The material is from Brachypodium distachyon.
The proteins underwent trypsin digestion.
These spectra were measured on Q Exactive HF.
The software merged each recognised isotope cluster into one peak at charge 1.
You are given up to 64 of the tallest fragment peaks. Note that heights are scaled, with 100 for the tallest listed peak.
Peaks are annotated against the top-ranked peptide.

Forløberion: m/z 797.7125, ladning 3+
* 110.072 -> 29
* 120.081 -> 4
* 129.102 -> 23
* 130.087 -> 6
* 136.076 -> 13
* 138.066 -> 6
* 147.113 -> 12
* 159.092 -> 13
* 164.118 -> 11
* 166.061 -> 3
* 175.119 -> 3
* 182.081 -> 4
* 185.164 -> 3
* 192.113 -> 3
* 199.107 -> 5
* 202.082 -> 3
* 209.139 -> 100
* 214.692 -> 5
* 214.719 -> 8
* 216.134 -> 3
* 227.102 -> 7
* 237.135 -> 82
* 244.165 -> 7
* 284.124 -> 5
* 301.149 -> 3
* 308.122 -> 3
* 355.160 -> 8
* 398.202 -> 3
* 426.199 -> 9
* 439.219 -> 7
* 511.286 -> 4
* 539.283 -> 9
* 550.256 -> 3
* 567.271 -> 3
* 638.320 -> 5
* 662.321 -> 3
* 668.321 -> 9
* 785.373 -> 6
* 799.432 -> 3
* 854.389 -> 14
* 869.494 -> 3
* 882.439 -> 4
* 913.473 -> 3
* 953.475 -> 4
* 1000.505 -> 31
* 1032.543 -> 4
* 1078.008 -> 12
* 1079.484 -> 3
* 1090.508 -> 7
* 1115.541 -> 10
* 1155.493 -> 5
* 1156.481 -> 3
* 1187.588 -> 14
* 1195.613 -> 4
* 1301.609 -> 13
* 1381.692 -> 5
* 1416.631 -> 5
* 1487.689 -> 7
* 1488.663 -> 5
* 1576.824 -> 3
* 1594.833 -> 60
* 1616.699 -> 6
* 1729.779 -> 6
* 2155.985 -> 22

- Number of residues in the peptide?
  Peptide length = 21 residues.

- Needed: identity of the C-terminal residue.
  K = lysine.

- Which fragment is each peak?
  209.139 is a(2), 237.135 is b(2), 1000.505 is y(8), 110.072 is Imm-H, 129.102 is y(1)-H2O, 159.092 is Imm-W, 136.076 is Imm-Y, 1301.609 is y(10), 1078.008 is y(19)++, 147.113 is y(1), 1115.541 is y(9), 426.199 is internal PEGAA, 539.283 is internal PEGAAL, 355.160 is internal PEGA, 227.102 is internal PE, 1090.508 is b(11), 1487.689 is y(12), 439.219 is y(3), 130.087 is y(1)-NH3, 785.373 is y(6), 1616.699 is y(13), 1729.779 is y(14), 638.320 is y(5), 284.124 is internal PEG, 1416.631 is y(11), 199.107 is internal PE-CO, 120.081 is Imm-F, 662.321 is b(7), 567.271 is y(4), 913.473 is y(7), 216.134 is internal SK, 550.256 is y(4)-NH3

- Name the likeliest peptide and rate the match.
  HVPEGAALEADWN[Deamidated]SKFAQYEK, near certain

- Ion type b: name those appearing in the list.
  b2, b7 and b11.